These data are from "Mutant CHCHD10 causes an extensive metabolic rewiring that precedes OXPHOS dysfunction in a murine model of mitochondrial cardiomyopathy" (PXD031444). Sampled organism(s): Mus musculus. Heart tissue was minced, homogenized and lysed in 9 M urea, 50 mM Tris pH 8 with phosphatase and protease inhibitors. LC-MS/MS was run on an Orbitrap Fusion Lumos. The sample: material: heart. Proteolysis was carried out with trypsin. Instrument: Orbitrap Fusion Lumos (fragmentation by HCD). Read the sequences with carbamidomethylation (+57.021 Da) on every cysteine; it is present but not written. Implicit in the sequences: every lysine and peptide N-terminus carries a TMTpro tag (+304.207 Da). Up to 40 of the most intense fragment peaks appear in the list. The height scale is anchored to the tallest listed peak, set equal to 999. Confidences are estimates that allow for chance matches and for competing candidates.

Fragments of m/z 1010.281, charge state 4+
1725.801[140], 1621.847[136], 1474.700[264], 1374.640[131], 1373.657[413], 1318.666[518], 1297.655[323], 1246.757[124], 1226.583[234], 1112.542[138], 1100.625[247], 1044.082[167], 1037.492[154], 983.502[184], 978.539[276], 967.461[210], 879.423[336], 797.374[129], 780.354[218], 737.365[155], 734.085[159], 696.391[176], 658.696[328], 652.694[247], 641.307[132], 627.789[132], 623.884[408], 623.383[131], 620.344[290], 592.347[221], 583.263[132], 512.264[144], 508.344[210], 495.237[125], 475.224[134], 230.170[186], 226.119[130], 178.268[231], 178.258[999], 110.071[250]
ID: CVIKHPNGTQETILLNHTFNETQIEW[+3.9949]FR
Confidence: 0.40
Ion assignments:
- 110.071: imm(H)
- 495.237: y3-NH3
- 512.264: y3
- 623.884: b5^2
- 641.307: y4
- 658.696: b12^3
- 696.391: b13^3
- 734.085: b14^3
- 737.365: y5-NH3
- 797.374: y12-H2O^2
- 978.539: b12-H2O^2
- 983.502: y7
- 1044.082: b13^2
- 1100.625: b14^2
- 1112.542: y8
- 1226.583: y9
- 1246.757: b5
- 1373.657: y10
- 1474.700: y11
- 1725.801: y13